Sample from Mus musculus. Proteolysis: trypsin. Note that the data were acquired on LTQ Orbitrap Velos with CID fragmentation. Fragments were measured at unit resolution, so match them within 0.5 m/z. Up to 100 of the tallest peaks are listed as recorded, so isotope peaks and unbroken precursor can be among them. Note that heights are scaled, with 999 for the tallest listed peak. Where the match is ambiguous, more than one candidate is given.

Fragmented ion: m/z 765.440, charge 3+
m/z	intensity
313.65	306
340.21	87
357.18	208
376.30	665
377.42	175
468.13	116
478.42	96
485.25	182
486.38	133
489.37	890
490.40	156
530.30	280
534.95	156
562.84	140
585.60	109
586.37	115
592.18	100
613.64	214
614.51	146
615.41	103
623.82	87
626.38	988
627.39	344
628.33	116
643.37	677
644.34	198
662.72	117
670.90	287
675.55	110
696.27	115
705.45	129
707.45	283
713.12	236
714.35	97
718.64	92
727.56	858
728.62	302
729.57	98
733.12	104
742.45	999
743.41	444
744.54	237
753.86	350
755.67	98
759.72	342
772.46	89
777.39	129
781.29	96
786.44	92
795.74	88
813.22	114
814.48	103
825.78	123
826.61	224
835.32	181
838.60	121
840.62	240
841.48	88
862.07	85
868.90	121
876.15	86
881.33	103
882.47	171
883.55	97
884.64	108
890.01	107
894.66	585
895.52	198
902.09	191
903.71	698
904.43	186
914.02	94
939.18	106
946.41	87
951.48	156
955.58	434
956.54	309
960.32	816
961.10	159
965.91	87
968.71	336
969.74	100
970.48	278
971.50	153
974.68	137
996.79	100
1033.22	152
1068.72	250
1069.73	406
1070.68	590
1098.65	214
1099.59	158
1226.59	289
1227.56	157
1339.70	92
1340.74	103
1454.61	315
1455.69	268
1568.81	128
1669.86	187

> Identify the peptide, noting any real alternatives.
[+229.1629]-TQAIVC[+125.0477]QQLDLTHLK[+229.1629]
ID confidence: secure

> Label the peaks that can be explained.
y1 (376.30); y2 (489.37); y3 (626.38); y3(2+) (313.65); y4 (727.56); y5 (840.62); y6 (955.58); y6(2+) (478.42); y7 (1068.72); y7(2+) (534.95); y10(2+) (777.39); y11(2+) (826.61); b3 (530.30); b4 (643.37); b5 (742.45); b6 (970.48); b7 (1098.65); b8 (1226.59); b9 (1339.70); b10 (1454.61); b13(2+) (903.71); b14(2+) (960.32); b13-H2O(2+) (894.66); prec-H2O(3+) (759.72); y1+i (377.42); y2+i (490.40); y3+i (627.39); b4+i (644.34); y4+i (728.62); b5+i (743.41); y5+i (841.48); y6+i (956.54); b6+i (971.50); b7+i (1099.59); b8+i (1227.56); b10+i (1455.69)

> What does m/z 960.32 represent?
m/z 960.32 is b14(2+): the first 14 residues (TQAIVCQQLDLTHL), charge 2+.

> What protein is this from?
ATP-binding cassette sub-family E member 1 (Abce1, P61222), residues 196 to 210.

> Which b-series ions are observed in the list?
b3, b4, b5, b6, b7, b8, b9, b10, b13 and b14.

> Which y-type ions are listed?
y1, y2, y3, y4, y5, y6, y7, y10 and y11.